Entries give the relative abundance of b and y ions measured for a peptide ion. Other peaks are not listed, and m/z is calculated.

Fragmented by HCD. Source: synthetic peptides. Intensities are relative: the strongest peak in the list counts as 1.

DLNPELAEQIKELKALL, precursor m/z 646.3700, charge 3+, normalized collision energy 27
> {"mz": 132.102, "int": 0.012} y1
> {"mz": 229.118, "int": 0.281} b2
> {"mz": 245.186, "int": 0.012} y2
> {"mz": 343.161, "int": 0.171} b3
> {"mz": 444.318, "int": 0.024} y4
> {"mz": 557.402, "int": 0.012} y5
> {"mz": 592.866, "int": 0.024} y10(2+)
> {"mz": 628.385, "int": 0.073} y11(2+)
> {"mz": 684.927, "int": 0.085} y12(2+)
> {"mz": 749.448, "int": 0.061} y13(2+)
> {"mz": 797.974, "int": 1.000} y14(2+)
> {"mz": 814.540, "int": 0.012} y7
> {"mz": 854.996, "int": 0.219} y15(2+)

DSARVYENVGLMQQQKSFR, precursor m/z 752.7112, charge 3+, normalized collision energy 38
> {"mz": 175.119, "int": 0.540} y1
> {"mz": 203.066, "int": 0.070} b2
> {"mz": 322.187, "int": 0.150} y2
> {"mz": 409.219, "int": 0.430} y3
> {"mz": 411.193, "int": 0.080} b7(2+)
> {"mz": 430.204, "int": 0.160} b4
> {"mz": 461.249, "int": 0.030} y7(2+)
> {"mz": 468.215, "int": 0.130} b8(2+)
> {"mz": 517.749, "int": 0.050} b9(2+)
> {"mz": 526.769, "int": 0.100} y8(2+)
> {"mz": 529.273, "int": 0.130} b5
> {"mz": 537.314, "int": 0.330} y4
> {"mz": 546.259, "int": 0.050} b10(2+)
> {"mz": 611.822, "int": 0.060} y10(2+)
> {"mz": 665.373, "int": 0.420} y5
> {"mz": 692.336, "int": 0.230} b6
> {"mz": 793.432, "int": 0.620} y6
> {"mz": 821.379, "int": 0.550} b7
> {"mz": 921.490, "int": 0.610} y7
> {"mz": 935.422, "int": 1.000} b8
> {"mz": 1034.490, "int": 0.090} b9
> {"mz": 1052.531, "int": 0.570} y8
> {"mz": 1091.512, "int": 0.730} b10
> {"mz": 1165.615, "int": 0.130} y9
> {"mz": 1204.596, "int": 0.180} b11
> {"mz": 1222.636, "int": 0.270} y10
> {"mz": 1335.636, "int": 0.070} b12

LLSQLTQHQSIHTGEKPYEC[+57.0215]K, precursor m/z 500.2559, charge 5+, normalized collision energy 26
> {"mz": 147.113, "int": 0.143} y1
> {"mz": 227.175, "int": 0.286} b2
> {"mz": 307.143, "int": 0.122} y2
> {"mz": 348.655, "int": 0.122} y5(2+)
> {"mz": 556.258, "int": 0.163} y9(2+)
> {"mz": 571.939, "int": 0.143} y14(3+)
> {"mz": 624.788, "int": 0.102} y10(2+)
> {"mz": 648.307, "int": 0.551} y16(3+)
> {"mz": 681.330, "int": 0.061} y11(2+)
> {"mz": 686.002, "int": 1.000} y17(3+)
> {"mz": 696.302, "int": 0.265} y5
> {"mz": 724.846, "int": 0.122} y12(2+)
> {"mz": 757.699, "int": 0.204} y19(3+)
> {"mz": 788.875, "int": 0.061} y13(2+)
> {"mz": 857.404, "int": 0.122} y14(2+)
> {"mz": 1010.461, "int": 0.041} y8

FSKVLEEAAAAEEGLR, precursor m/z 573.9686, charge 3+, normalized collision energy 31
> {"mz": 175.119, "int": 0.090} y1
> {"mz": 235.108, "int": 0.040} b2
> {"mz": 288.203, "int": 0.010} y2
> {"mz": 337.677, "int": 0.060} y6(2+)
> {"mz": 345.224, "int": 0.280} y3
> {"mz": 363.203, "int": 0.030} b3
> {"mz": 373.196, "int": 0.040} y7(2+)
> {"mz": 408.714, "int": 0.010} y8(2+)
> {"mz": 417.224, "int": 0.110} b7(2+)
> {"mz": 452.742, "int": 0.210} b8(2+)
> {"mz": 462.271, "int": 0.040} b4
> {"mz": 474.267, "int": 0.410} y4
> {"mz": 488.261, "int": 0.090} b9(2+)
> {"mz": 523.779, "int": 0.010} b10(2+)
> {"mz": 575.355, "int": 0.070} b5
> {"mz": 603.310, "int": 0.610} y5
> {"mz": 674.347, "int": 1.000} y6
> {"mz": 704.398, "int": 0.100} b6
> {"mz": 745.384, "int": 0.830} y7
> {"mz": 773.393, "int": 0.030} b15(2+)
> {"mz": 816.421, "int": 0.410} y8
> {"mz": 833.440, "int": 0.180} b7
> {"mz": 887.458, "int": 0.120} y9
> {"mz": 904.477, "int": 0.240} b8
> {"mz": 975.515, "int": 0.160} b9
> {"mz": 1016.501, "int": 0.030} y10
> {"mz": 1046.552, "int": 0.060} b10

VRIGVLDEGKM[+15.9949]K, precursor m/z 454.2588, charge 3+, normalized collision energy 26
> {"mz": 147.113, "int": 0.040} y1
> {"mz": 240.136, "int": 0.100} y4(2+)
> {"mz": 256.177, "int": 0.050} b2
> {"mz": 263.179, "int": 0.030} b5(2+)
> {"mz": 294.148, "int": 0.070} y2
> {"mz": 304.657, "int": 0.210} y5(2+)
> {"mz": 319.721, "int": 0.050} b6(2+)
> {"mz": 362.171, "int": 0.160} y6(2+)
> {"mz": 369.261, "int": 0.010} b3
> {"mz": 377.235, "int": 0.090} b7(2+)
> {"mz": 418.713, "int": 0.190} y7(2+)
> {"mz": 422.243, "int": 0.030} y3
> {"mz": 426.282, "int": 0.170} b4
> {"mz": 441.756, "int": 0.020} b8(2+)
> {"mz": 479.265, "int": 0.220} y4
> {"mz": 525.351, "int": 1.000} b5
> {"mz": 553.300, "int": 0.030} y10(2+)
> {"mz": 607.832, "int": 0.030} b11(2+)
> {"mz": 608.307, "int": 0.190} y5
> {"mz": 631.350, "int": 0.010} y11(2+)
> {"mz": 638.435, "int": 0.200} b6
> {"mz": 723.334, "int": 0.370} y6
> {"mz": 753.462, "int": 0.320} b7
> {"mz": 836.418, "int": 0.050} y7
> {"mz": 882.504, "int": 0.040} b8
> {"mz": 939.526, "int": 0.010} b9
> {"mz": 1067.621, "int": 0.020} b10

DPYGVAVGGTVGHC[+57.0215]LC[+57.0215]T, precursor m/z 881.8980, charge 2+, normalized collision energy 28
> {"mz": 120.066, "int": 0.020} y1
> {"mz": 213.087, "int": 0.220} b2
> {"mz": 280.096, "int": 0.210} y2
> {"mz": 376.150, "int": 0.220} b3
> {"mz": 393.180, "int": 0.030} y3
> {"mz": 433.172, "int": 0.710} b4
> {"mz": 532.240, "int": 0.660} b5
> {"mz": 553.211, "int": 0.060} y4
> {"mz": 603.277, "int": 0.770} b6
> {"mz": 685.812, "int": 0.040} b14(2+)
> {"mz": 690.270, "int": 0.160} y5
> {"mz": 702.346, "int": 0.460} b7
> {"mz": 742.354, "int": 0.050} b15(2+)
> {"mz": 747.291, "int": 0.330} y6
> {"mz": 759.367, "int": 0.110} b8
> {"mz": 775.858, "int": 0.030} y15(2+)
> {"mz": 816.389, "int": 0.040} b9
> {"mz": 822.369, "int": 0.060} b16(2+)
> {"mz": 824.385, "int": 0.060} y16(2+)
> {"mz": 846.360, "int": 0.090} y7
> {"mz": 917.436, "int": 0.030} b10
> {"mz": 947.407, "int": 0.050} y8
> {"mz": 1004.429, "int": 0.180} y9
> {"mz": 1016.505, "int": 0.020} b11
> {"mz": 1061.450, "int": 1.000} y10
> {"mz": 1160.519, "int": 0.410} y11
> {"mz": 1210.585, "int": 0.030} b13
> {"mz": 1231.556, "int": 0.700} y12
> {"mz": 1330.624, "int": 0.110} y13
> {"mz": 1370.616, "int": 0.040} b14
> {"mz": 1387.646, "int": 0.250} y14
> {"mz": 1483.700, "int": 0.070} b15
> {"mz": 1550.709, "int": 0.050} y15

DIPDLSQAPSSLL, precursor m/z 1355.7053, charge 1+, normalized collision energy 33
> {"mz": 229.118, "int": 0.060} b2
> {"mz": 245.186, "int": 0.020} y2
> {"mz": 326.171, "int": 0.580} b3
> {"mz": 332.218, "int": 0.050} y3
> {"mz": 419.250, "int": 0.040} y4
> {"mz": 441.198, "int": 0.180} b4
> {"mz": 516.303, "int": 1.000} y5
> {"mz": 554.282, "int": 0.180} b5
> {"mz": 587.340, "int": 0.410} y6
> {"mz": 641.314, "int": 0.060} b6
> {"mz": 715.398, "int": 0.030} y7
> {"mz": 769.373, "int": 0.060} b7
> {"mz": 802.430, "int": 0.030} y8
> {"mz": 840.410, "int": 0.420} b8
> {"mz": 915.515, "int": 0.020} y9
> {"mz": 1111.527, "int": 0.020} b11
> {"mz": 1127.594, "int": 0.110} y11

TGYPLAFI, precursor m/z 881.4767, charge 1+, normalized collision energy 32
> {"mz": 159.076, "int": 0.030} b2
> {"mz": 279.170, "int": 0.140} y2
> {"mz": 322.140, "int": 0.340} b3
> {"mz": 350.207, "int": 0.110} y3
> {"mz": 419.193, "int": 0.260} b4
> {"mz": 463.292, "int": 0.030} y4
> {"mz": 532.277, "int": 0.220} b5
> {"mz": 560.344, "int": 1.000} y5
> {"mz": 603.314, "int": 0.450} b6
> {"mz": 723.408, "int": 0.090} y6
> {"mz": 750.382, "int": 0.120} b7

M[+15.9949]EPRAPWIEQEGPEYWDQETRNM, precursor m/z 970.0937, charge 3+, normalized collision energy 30
> {"mz": 150.058, "int": 0.050} y1
> {"mz": 264.101, "int": 0.170} y2
> {"mz": 277.085, "int": 0.210} b2
> {"mz": 420.202, "int": 0.290} y3
> {"mz": 442.708, "int": 0.160} b7(2+)
> {"mz": 447.193, "int": 0.120} y7(2+)
> {"mz": 499.250, "int": 0.210} b8(2+)
> {"mz": 521.250, "int": 0.560} y4
> {"mz": 530.239, "int": 0.150} b4
> {"mz": 563.771, "int": 0.230} b9(2+)
> {"mz": 601.276, "int": 0.270} b5
> {"mz": 627.800, "int": 0.100} b10(2+)
> {"mz": 650.293, "int": 0.380} y5
> {"mz": 692.322, "int": 0.130} b11(2+)
> {"mz": 734.812, "int": 0.300} y11(2+)
> {"mz": 763.322, "int": 0.150} y12(2+)
> {"mz": 778.351, "int": 0.670} y6
> {"mz": 833.880, "int": 0.080} b14(2+)
> {"mz": 884.408, "int": 0.730} b7
> {"mz": 893.378, "int": 1.000} y7
> {"mz": 915.412, "int": 0.060} b15(2+)
> {"mz": 997.492, "int": 0.770} b8
> {"mz": 1079.458, "int": 0.820} y8
> {"mz": 1126.535, "int": 0.500} b9
> {"mz": 1242.521, "int": 0.510} y9
> {"mz": 1254.594, "int": 0.180} b10
> {"mz": 1371.563, "int": 0.070} y10
> {"mz": 1383.636, "int": 0.310} b11
> {"mz": 1440.658, "int": 0.200} b12
> {"mz": 1468.616, "int": 0.330} y11
> {"mz": 1525.638, "int": 0.420} y12
> {"mz": 1654.680, "int": 0.100} y13

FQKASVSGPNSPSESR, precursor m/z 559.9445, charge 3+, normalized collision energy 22
> {"mz": 262.151, "int": 0.071} y2
> {"mz": 276.134, "int": 0.190} b2
> {"mz": 288.143, "int": 0.357} y5(2+)
> {"mz": 331.659, "int": 0.095} y6(2+)
> {"mz": 403.214, "int": 0.071} b8(2+)
> {"mz": 404.229, "int": 0.024} b3
> {"mz": 437.207, "int": 0.714} y8(2+)
> {"mz": 451.740, "int": 0.048} b9(2+)
> {"mz": 465.717, "int": 0.405} y9(2+)
> {"mz": 475.266, "int": 0.024} b4
> {"mz": 478.226, "int": 0.071} y4
> {"mz": 508.762, "int": 0.238} b10(2+)
> {"mz": 509.233, "int": 0.262} y10(2+)
> {"mz": 552.278, "int": 0.619} b11(2+)
> {"mz": 558.768, "int": 0.048} y11(2+)
> {"mz": 562.298, "int": 0.048} b5
> {"mz": 575.278, "int": 1.000} y5
> {"mz": 602.284, "int": 0.024} y12(2+)
> {"mz": 637.802, "int": 0.048} y13(2+)
> {"mz": 661.367, "int": 0.167} b6
> {"mz": 662.310, "int": 0.286} y6
> {"mz": 701.850, "int": 0.357} y14(2+)
> {"mz": 748.399, "int": 0.167} b7
> {"mz": 765.879, "int": 0.048} y15(2+)
> {"mz": 776.353, "int": 0.119} y7
> {"mz": 805.420, "int": 0.262} b8
> {"mz": 873.406, "int": 0.071} y8
> {"mz": 930.428, "int": 0.048} y9
> {"mz": 1016.516, "int": 0.048} b10
> {"mz": 1103.548, "int": 0.071} b11